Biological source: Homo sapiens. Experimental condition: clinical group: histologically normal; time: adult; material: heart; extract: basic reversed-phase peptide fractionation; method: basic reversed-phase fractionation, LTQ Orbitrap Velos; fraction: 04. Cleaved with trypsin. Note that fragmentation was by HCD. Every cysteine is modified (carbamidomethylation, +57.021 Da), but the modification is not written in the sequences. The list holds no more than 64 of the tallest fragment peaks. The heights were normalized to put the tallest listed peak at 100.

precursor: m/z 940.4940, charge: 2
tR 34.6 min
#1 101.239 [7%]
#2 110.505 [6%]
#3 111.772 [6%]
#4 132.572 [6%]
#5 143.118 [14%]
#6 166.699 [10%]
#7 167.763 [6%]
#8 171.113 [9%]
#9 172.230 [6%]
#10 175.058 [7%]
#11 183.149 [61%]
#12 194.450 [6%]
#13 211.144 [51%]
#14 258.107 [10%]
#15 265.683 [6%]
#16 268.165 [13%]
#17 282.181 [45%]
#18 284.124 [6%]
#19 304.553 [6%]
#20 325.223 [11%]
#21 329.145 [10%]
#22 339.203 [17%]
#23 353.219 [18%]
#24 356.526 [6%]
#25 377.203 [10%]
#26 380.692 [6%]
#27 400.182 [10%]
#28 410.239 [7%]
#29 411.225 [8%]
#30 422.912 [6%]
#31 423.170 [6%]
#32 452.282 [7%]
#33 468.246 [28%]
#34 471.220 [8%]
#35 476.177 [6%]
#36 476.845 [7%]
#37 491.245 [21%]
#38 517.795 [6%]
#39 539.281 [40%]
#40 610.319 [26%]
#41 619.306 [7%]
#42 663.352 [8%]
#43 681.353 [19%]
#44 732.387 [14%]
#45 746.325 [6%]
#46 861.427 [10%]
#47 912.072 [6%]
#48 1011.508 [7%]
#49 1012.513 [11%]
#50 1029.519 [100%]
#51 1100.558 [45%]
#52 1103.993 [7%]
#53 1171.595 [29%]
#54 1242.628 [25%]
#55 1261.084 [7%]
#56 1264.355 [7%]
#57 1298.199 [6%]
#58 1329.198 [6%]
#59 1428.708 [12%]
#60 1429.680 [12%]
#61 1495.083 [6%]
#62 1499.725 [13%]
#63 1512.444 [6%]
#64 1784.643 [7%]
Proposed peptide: AVPLAGEAAAPAQ[+0.9840]LQNTEK (very strong)
Modifications: deamidation on Q13; Mass error: +2.5 ppm; Source protein: Xin actin-binding repeat-containing protein 1 (XIRP1, Q702N8); Species: Homo sapiens; Order taken from the database: A1-V2, G6-E7, P11-A12, T17-K19
Explained peaks:
#1 101.239 [7%] <n/a>
#2 110.505 [6%] <n/a>
#3 111.772 [6%] <n/a>
#4 132.572 [6%] <n/a>
#5 143.118 [14%] <a2>
#6 166.699 [10%] <n/a>
#7 167.763 [6%] <n/a>
#8 171.113 [9%] <b2>
#9 172.230 [6%] <n/a>
#10 175.058 [7%] <n/a>
#11 183.149 [61%] <n/a>
#12 194.450 [6%] <n/a>
#13 211.144 [51%] <n/a>
#14 258.107 [10%] <int(AGE)>
#15 265.683 [6%] <n/a>
#16 268.165 [13%] <b3>
#17 282.181 [45%] <int(PLA)>
#18 284.124 [6%] <n/a>
#19 304.553 [6%] <n/a>
#20 325.223 [11%] <n/a>
#21 329.145 [10%] <int(AGEA)>
#22 339.203 [17%] <int(PLAG)>
#23 353.219 [18%] <n/a>
#24 356.526 [6%] <n/a>
#25 377.203 [10%] <y3>
#26 380.692 [6%] <n/a>
#27 400.182 [10%] <n/a>
#28 410.239 [7%] <n/a>
#29 411.225 [8%] <int(PAQ[+0.9840]L)>
#30 422.912 [6%] <n/a>
#31 423.170 [6%] <n/a>
#32 452.282 [7%] <b5>
#33 468.246 [28%] <int(PLAGE)>
#34 471.220 [8%] <n/a>
#35 476.177 [6%] <n/a>
#36 476.845 [7%] <n/a>
#37 491.245 [21%] <y4>
#38 517.795 [6%] <n/a>
#39 539.281 [40%] <int(PAQ[+0.9840]LQ)>
#40 610.319 [26%] <n/a>
#41 619.306 [7%] <y5>
#42 663.352 [8%] <n/a>
#43 681.353 [19%] <n/a>
#44 732.387 [14%] <y6>
#45 746.325 [6%] <n/a>
#46 861.427 [10%] <y7>
#47 912.072 [6%] <n/a>
#48 1011.508 [7%] <y9-H2O>
#49 1012.513 [11%] <n/a>
#50 1029.519 [100%] <y9>
#51 1100.558 [45%] <y10>
#52 1103.993 [7%] <n/a>
#53 1171.595 [29%] <y11>
#54 1242.628 [25%] <y12>
#55 1261.084 [7%] <n/a>
#56 1264.355 [7%] <n/a>
#57 1298.199 [6%] <n/a>
#58 1329.198 [6%] <n/a>
#59 1428.708 [12%] <y14>
#60 1429.680 [12%] <n/a>
#61 1495.083 [6%] <n/a>
#62 1499.725 [13%] <y15>
#63 1512.444 [6%] <n/a>
#64 1784.643 [7%] <n/a>